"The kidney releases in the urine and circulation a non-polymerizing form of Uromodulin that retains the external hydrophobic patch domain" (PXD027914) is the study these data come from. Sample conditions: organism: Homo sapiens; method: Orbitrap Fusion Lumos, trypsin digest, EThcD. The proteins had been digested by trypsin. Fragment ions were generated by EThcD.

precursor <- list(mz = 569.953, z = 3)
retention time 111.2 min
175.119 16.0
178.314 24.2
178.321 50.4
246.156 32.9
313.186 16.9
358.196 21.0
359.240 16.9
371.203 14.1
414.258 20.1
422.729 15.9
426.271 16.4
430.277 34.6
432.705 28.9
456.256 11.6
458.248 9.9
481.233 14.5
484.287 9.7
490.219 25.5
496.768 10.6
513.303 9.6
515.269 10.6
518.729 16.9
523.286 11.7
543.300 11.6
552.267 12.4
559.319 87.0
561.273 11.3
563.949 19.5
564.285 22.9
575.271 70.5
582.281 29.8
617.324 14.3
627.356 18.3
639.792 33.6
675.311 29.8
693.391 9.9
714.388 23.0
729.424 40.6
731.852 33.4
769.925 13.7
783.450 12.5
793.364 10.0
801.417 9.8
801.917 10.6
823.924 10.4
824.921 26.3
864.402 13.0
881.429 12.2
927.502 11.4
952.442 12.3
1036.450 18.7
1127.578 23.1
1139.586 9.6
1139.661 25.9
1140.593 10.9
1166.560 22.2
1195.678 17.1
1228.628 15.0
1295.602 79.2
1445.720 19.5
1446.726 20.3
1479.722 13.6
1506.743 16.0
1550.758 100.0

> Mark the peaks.
175.12 is y1 | 246.16 is y2 | 359.24 is y3 | 430.28 is y4 | 559.32 is y5 | 729.42 is y7 | 422.73 is y8^2 | 458.25 is y9^2 | 414.26 is z4 | 543.30 is z5 | 1127.58 is z11 | 1228.63 is z12 | 793.36 is b6 | 864.40 is b7 | 432.71 is b7^2 | 490.22 is b8^2 | 1036.45 is b9 | 518.73 is b9^2 | 575.27 is b10^2 | 639.79 is b11^2 | 675.31 is b12^2 | 731.85 is b13^2 | 481.23 is c3 | 582.28 is c4 | 881.43 is c7 | 1166.56 is c10 | 1295.60 is c11 | 1479.72 is c13 | 1550.76 is c14 | 563.95 is parent-H2O^3 | 564.29 is parent-H2O^3+i

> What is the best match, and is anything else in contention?
RC(cam)FTDIADGIEALAR
Estimated probability: 99%
Other contenders: none

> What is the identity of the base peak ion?
The ion observed at m/z 1550.758 is c14. It represents the first 14 residues (RCFTDIADGIEALA), charge 1+.

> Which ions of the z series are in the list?
z4, z5, z11 and z12.